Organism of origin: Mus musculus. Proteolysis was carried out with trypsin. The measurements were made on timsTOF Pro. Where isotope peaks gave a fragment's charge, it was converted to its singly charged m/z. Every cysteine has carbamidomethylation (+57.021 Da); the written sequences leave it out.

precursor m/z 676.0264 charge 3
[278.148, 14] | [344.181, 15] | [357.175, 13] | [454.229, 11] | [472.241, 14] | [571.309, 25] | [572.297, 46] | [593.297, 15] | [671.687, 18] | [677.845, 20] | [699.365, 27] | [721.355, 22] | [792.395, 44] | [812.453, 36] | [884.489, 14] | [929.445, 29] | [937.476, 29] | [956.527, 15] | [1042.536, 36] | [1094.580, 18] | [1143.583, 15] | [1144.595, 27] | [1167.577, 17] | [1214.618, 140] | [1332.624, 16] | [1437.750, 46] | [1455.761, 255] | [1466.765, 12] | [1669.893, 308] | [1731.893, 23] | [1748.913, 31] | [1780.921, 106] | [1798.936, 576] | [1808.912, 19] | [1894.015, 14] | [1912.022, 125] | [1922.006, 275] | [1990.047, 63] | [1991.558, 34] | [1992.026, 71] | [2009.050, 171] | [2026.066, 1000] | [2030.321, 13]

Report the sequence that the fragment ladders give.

The precursor ion (m/z 676.0264, charge 3+) has a neutral mass of 2025.057 Da.

y series | from C-terminus | start H2O + H+ (19.018):
y 593.297: +574.279 = an unassigned stretch
y 721.355: +128.058 = Q
y 792.395: +71.040 = A
y 929.445: +137.050 = H
y 1042.536: +113.091 = L/I
y 1143.583: +101.047 = T
y 1214.618: +71.035 = A
y 1455.761: +241.143 = a mass that would fit L/I + Q
y 1669.893: +214.132 = a mass that would fit L/I + T
y 1798.936: +129.043 = E
y 1912.022: +113.086 = L/I
From the final y ion to the whole peptide (MH+): 114.04 = N

From a start of one proton (1.007), the b ions read from the N-terminal end:
b 357.175: +356.168 = an unassigned stretch
b 571.309: +214.134 = a mass that would fit L/I + T
b 699.365: +128.056 = Q
b 812.453: +113.088 = L/I
b 1748.913: +936.460 = an unassigned stretch
End of the b ladder to MH+ - H2O: 259.14 = a mass that would fit K + M

Across the two ladders, b 1748.913 to the complement of y 593.297: 315.14 = a mass that would fit E + W

Sequence with mass gaps: NLE[214.134]QLATLHAQ[315.14][259.14]. L stands for leucine or isoleucine, which have the same mass.

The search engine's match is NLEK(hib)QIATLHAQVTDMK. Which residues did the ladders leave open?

214.134 Da is K(hib), whose residues add up to 214.132.
315.14 Da is VTD, whose residues add up to 315.143.
259.14 Da is MK, whose residues add up to 259.135.
Peptide mass: 2025.056 Da (calculated).

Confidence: probable
Ions assigned: int. EK(hib) = 344.181, b3 = 357.175, int. EK(hib)Q-H2O = 454.229, int. EK(hib)Q = 472.241, b4 = 571.309, y10++ = 572.297, y5 = 593.297, b5 = 699.365, y6 = 721.355, y7 = 792.395, b6 = 812.453, y8 = 929.445, y9 = 1042.536, y10 = 1143.583, y11 = 1214.618, y13-H2O = 1437.750, y13 = 1455.761, y14 = 1669.893, b15-NH3 = 1731.893, b15 = 1748.913, y15-H2O = 1780.921, y15 = 1798.936, y16-H2O = 1894.015, y16 = 1912.022, p = 2026.066